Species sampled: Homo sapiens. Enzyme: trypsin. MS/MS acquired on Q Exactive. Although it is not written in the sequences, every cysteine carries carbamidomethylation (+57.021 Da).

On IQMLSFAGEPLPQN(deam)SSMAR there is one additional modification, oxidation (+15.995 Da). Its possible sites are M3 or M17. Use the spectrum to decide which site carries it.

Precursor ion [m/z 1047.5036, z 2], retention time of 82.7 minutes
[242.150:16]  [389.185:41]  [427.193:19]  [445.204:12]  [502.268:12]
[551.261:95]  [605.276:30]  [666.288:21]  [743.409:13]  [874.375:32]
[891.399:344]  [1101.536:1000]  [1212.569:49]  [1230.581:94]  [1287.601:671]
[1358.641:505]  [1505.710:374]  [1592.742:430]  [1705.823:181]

The ion evidence from y10+ at 1101.536, y12+ at 1287.601 and y13+ at 1358.641 matches a modified M3 and not a modification on M17. The modified residue is M3: IQM(ox)LSFAGEPLPQN(deam)SSMAR.

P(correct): 0.95
Fragment matches:
551.261	y5+
666.288	y6+
891.399	y8+
1101.536	y10+
1230.581	y11+
1287.601	y12+
1358.641	y13+
1505.710	y14+
1592.742	y15+
1705.823	y16+
242.150	b2+
389.185	b3+
502.268	b4+
874.375	y8-NH3+
1212.569	y11-H2O+
743.409	b7-CH4SO+